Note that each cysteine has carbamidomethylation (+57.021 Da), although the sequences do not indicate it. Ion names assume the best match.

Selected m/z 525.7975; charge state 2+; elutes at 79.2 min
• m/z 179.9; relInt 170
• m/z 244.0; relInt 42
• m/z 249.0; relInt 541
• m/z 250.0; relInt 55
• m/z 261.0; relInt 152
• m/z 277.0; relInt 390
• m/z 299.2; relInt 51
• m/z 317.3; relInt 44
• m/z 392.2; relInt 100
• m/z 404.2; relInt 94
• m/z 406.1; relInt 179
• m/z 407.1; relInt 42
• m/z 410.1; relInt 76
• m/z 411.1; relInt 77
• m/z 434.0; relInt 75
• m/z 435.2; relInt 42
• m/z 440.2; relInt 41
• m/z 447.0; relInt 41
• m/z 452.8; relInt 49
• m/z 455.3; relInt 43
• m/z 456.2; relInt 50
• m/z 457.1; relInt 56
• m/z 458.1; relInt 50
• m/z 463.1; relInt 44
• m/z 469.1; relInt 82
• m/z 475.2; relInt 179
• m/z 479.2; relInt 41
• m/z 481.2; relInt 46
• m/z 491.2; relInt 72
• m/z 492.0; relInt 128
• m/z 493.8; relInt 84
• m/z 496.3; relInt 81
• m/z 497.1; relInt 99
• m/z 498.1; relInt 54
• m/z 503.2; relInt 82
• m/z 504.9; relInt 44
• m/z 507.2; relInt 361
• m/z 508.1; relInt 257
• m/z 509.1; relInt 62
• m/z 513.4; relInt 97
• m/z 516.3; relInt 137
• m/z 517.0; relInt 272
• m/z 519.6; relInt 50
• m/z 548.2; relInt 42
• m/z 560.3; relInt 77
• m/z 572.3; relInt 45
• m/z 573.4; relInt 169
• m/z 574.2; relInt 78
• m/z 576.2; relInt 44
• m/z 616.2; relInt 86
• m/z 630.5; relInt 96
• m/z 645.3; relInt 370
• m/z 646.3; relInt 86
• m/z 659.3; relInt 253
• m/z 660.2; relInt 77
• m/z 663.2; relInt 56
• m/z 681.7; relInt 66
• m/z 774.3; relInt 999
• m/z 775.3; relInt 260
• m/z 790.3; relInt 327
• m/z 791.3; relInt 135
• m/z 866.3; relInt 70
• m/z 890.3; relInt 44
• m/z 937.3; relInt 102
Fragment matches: 317.3 y3 +GLK, 404.2 y4 +S, 475.2 y5 +A, 645.3 y7 +GL, 774.3 y8 +E, 937.3 y9 +Y, 469.1 y9(2+), 277.0 b2 +LY, 406.1 b3 +E, 463.1 b4 +G, 576.2 b5 +L, 299.2 y3-H2O, 457.1 y5-H2O, 249.0 a2, 548.2 a5, 517.0 parent-H2O(2+), 407.1 b3 isotope, 646.3 y7 isotope, 775.3 y8 isotope
Call: LYEGLASGLK
P(correct): 0.99
Mods: none; Molecular formula: C48H79N11O15; Precursor error: +4.5 ppm; Intensity explained: 47%; Bond coverage: 7 of 9; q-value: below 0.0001; Protein's organism: Escherichia coli; Precursor neutral mass: 1049.580 Da

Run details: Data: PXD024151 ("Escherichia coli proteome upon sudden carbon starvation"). Organism(s): Escherichia coli. Sample conditions: material: cells. Proteins were subjected to digestion with trypsin. Which instrument and fragmentation? LTQ Orbitrap Elite and CID. Expect fragment mass errors of up to 0.5 m/z.